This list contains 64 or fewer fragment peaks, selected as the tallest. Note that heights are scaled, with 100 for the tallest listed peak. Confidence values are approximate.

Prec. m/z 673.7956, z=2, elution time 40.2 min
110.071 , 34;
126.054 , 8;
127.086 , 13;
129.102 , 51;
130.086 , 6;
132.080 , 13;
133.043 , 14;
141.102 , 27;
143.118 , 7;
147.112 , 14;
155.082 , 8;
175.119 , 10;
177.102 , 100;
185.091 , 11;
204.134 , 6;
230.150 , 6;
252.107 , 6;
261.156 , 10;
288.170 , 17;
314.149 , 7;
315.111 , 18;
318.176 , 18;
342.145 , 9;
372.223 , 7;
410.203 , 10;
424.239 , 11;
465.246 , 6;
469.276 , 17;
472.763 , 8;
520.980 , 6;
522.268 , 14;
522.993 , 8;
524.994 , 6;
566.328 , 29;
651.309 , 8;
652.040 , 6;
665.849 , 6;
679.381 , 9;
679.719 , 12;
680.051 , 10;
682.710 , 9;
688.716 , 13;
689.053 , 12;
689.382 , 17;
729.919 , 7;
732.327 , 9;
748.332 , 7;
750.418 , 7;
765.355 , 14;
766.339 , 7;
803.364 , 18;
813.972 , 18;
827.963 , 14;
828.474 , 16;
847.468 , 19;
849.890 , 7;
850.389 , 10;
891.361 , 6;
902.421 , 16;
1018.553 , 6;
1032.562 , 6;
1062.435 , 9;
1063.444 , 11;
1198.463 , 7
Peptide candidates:
* ANVC(+57.02)HNEGFGGGK	99%
Molecular formula: C55H83N19O19S | Monoisotopic mass: 1345.5833 Da | Mass error: -5.0 ppm | Explained intensity: 28% | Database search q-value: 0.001 | Precursor neutral mass: 1345.577 Da | Cleavage: one end was not made by the enzyme
Annotated peaks:
mz,ion
110.071,imm(H)
129.102,y1-H2O
130.086,y1-NH3
133.043,imm(C(cam))
147.112,y1
204.134,y2
261.156,y3
318.176,y4
465.246,y5
522.268,y6
651.309,y7
748.332,y8-NH3
765.355,y8
902.421,y9
1062.435,y10
1063.444,y10 13C

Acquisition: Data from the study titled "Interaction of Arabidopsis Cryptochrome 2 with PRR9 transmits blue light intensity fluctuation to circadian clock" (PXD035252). Species sampled: Arabidopsis thaliana. The sample: genotype: PRR9:PRR9-GFP transgenic; material: seedlings; treatment: blue light 40 µmol m-2 s-1; time: 5 h blue light from ZT0 (ZT5); medium: MS medium with 3% sucrose; extract: GFP-Trap immunoprecipitation of PRR9-GFP, on-bead trypsin digest. Peptides were generated by digestion with trypsin. The mass spectrometer used was Orbitrap Fusion Lumos, with HCD as the fragmentation method.